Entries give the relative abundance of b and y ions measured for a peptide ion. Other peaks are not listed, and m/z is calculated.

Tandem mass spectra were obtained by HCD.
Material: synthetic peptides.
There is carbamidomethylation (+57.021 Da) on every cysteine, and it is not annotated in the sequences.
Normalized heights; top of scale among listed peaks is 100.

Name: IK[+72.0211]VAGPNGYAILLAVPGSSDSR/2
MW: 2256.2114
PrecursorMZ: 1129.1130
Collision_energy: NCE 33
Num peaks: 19
175.119 6 y1+
262.151 22 y2+
314.207 32 b2+
413.276 15 b3+
484.313 5 b4+
705.316 100 y7+
804.385 20 y8+
875.422 21 y9+
988.506 20 y10+
1043.552 4 b10+
1101.590 20 y11+
1214.674 10 y12+
1285.711 17 y13+
1448.774 5 y14+
1505.796 6 y15+
1619.839 2 y16+
1716.891 11 y17+
1773.913 14 y18+
1844.950 12 y19+

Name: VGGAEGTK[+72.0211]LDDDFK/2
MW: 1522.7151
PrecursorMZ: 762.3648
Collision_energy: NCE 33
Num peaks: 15
147.113 27 y1+
157.097 23 b2+
214.119 44 b3+
285.156 18 b4+
294.181 48 y2+
409.208 16 y3+
524.235 28 y4+
639.262 43 y5+
752.346 58 y6+
952.462 51 y7+
1053.510 34 y8+
1110.531 100 y9+
1239.574 33 y10+
1367.633 8 y12+
1424.654 22 y13+

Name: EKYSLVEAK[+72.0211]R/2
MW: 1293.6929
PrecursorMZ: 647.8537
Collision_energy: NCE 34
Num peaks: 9
175.119 100 y1+
258.145 1 b2+
375.235 5 y2+
508.240 3 b4+
621.324 3 b5+
674.383 3 y5+
787.467 7 y6+
920.472 18 b8+
1120.589 53 b9+

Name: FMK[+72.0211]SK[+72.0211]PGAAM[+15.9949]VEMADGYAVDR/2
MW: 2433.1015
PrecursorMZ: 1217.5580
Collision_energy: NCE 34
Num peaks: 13
175.119 37 y1+
290.146 11 y2+
479.232 63 b3+
566.264 11 b4+
680.336 100 y6+
795.363 16 y7+
834.871 11 y16++
866.400 16 y8+
997.441 29 y9+
1126.483 22 y10+
1225.552 19 y11+
1443.624 13 y13+
1668.736 50 y16+

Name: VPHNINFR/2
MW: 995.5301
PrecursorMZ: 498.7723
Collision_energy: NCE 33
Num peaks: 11
175.119 18 y1+
197.128 8 b2+
322.187 5 y2+
334.187 4 b3+
400.712 100 y6++
436.230 12 y3+
449.238 53 y7++
549.314 20 y4+
663.357 91 y5+
800.416 48 y6+
897.469 9 y7+

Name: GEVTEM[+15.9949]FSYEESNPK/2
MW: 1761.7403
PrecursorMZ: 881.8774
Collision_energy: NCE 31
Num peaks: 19
147.113 28 y1+
187.071 100 b2+
244.166 57 y2+
286.140 52 b3+
358.208 48 y3+
387.187 39 b4+
445.241 27 y4+
516.230 10 b5+
574.283 20 y5+
663.265 3 b6+
703.326 62 y6+
739.311 2 y12++
810.334 6 b7+
866.389 44 y7+
953.421 54 y8+
1100.490 91 y9+
1247.525 43 y10+
1376.568 32 y11+
1477.615 6 y12+

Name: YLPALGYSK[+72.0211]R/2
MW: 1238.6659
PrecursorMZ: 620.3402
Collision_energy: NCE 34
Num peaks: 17
175.119 9 y1+
277.155 10 b2+
374.207 2 b3+
375.235 3 y2+
398.222 2 y6++
433.740 1 y7++
445.245 6 b4+
462.267 12 y3+
482.267 45 y8++
538.809 1 y9++
625.330 17 y4+
682.352 93 y5+
778.413 2 b7+
795.436 88 y6+
866.473 58 y7+
963.526 100 y8+
1076.610 1 y9+

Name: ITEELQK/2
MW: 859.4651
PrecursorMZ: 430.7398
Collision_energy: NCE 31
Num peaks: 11
147.113 14 y1+
215.139 26 b2+
275.171 21 y2+
344.182 1 b3+
374.198 8 y6++
388.255 13 y3+
473.224 8 b4+
517.298 16 y4+
646.341 56 y5+
714.367 1 b6+
747.388 100 y6+

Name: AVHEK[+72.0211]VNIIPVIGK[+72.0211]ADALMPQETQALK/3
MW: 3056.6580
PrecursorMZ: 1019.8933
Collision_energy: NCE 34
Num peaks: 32
147.113 7 y1+
171.113 4 b2+
260.197 5 y2+
308.172 6 b3+
331.234 6 y3+
425.725 5 b7++
437.214 5 b4+
457.751 6 y8++
459.293 3 y4+
482.267 9 b8++
538.809 3 b9++
560.340 11 y5+
587.335 3 b10++
636.869 2 b11++
637.330 18 b5+
689.383 7 y6+
736.399 23 b6+
817.441 4 y7+
850.442 27 b7+
893.474 2 y16++
914.494 100 y8+
963.526 52 b8+
1045.535 45 y9+
1076.610 87 b9+
1158.619 13 y10+
1229.656 7 y11+
1272.731 14 b11+
1344.683 13 y12+
1385.815 6 b12+
1415.720 11 y13+
1442.837 4 b13+
1672.857 5 y15+

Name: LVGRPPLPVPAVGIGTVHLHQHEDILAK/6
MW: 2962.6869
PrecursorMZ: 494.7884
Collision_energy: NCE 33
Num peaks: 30
147.113 32 y1+
213.160 52 b2+
218.150 18 y2+
310.698 8 b6++
331.234 12 y3+
367.240 38 b7++
415.766 85 b8++
444.318 13 y4+
447.574 12 y11+++
465.300 80 b9++
533.286 61 y14+++
549.345 16 b11++
570.981 12 y15+++
589.988 45 y16+++
602.328 19 y10++
620.388 17 b6+
623.011 12 y17+++
670.857 29 y11++
679.041 18 y19+++
688.388 15 y6+
720.391 16 y12++
733.472 89 b7+
770.915 11 y13++
799.426 100 y14++
855.968 10 y15++
884.479 51 y16++
929.593 60 b9+
934.013 10 y17++
953.505 9 y8+
1090.564 17 y9+

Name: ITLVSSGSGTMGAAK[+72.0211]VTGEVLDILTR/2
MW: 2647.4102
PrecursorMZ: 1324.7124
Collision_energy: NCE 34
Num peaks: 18
175.119 48 y1+
215.139 38 b2+
276.167 20 y2+
328.223 15 b3+
389.251 35 y3+
427.292 17 b4+
502.335 83 y4+
617.362 29 y5+
730.446 25 y6+
829.514 20 y7+
1015.578 40 y9+
1116.626 100 y10+
1215.694 75 y11+
1415.810 41 y12+
1486.848 55 y13+
1614.906 52 y15+
1745.947 23 y16+
1904.016 22 y18+